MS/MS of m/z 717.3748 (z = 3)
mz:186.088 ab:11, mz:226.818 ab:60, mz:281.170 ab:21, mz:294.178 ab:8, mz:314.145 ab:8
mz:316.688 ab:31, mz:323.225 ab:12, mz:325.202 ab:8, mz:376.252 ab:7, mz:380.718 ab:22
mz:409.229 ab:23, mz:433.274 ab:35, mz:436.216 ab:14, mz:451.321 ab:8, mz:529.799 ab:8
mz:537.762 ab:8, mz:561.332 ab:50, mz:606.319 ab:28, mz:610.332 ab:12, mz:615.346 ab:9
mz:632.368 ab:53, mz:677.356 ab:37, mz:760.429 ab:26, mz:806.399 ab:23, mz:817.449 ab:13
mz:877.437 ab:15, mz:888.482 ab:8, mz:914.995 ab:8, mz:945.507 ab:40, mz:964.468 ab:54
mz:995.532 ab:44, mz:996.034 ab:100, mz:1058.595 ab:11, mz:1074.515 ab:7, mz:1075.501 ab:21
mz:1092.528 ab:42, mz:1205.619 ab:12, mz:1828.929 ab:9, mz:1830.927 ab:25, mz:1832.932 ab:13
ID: [TMTpro]-QQAQGQIQSAEAGLSSSR, probability 99%
Mods: a TMTpro tag on the N-terminus
Calculated mass: 2149.1048 Da
Share of listed intensity explained: 55%
Cleavages seen: 13 of 17
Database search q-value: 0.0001
From protein: FusA/NodT family protein (Bd0707, Q6MPY1)
Observed mass: 2149.103 Da
Fragment matches: 186.088 internal QG | 314.145 internal QGQ | 433.274 b1 | 436.216 y4 | 537.762 y11-H2O++ | 561.332 b2 | 606.319 y6 | 615.346 b3-NH3 | 632.368 b3 | 677.356 y7 | 760.429 b4 | 806.399 y8 | 817.449 b5 | 877.437 y9 | 945.507 b6 | 964.468 y10 | 1058.595 b7 | 1074.515 y11-H2O | 1075.501 y11-NH3 | 1092.528 y11 | 1205.619 y12

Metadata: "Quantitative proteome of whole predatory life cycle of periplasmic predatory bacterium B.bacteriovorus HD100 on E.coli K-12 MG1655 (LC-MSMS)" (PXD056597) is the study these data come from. The sample originates from Bdellovibrio bacteriovorus HD100. Conditions of this sample: strain: HD100 and K-12 MG1655; material: cell pellet; genotype: wild type; medium: Ca/HEPES buffer. Peptides were produced with trypsin as the protease. Spectrometer: Orbitrap Fusion Lumos.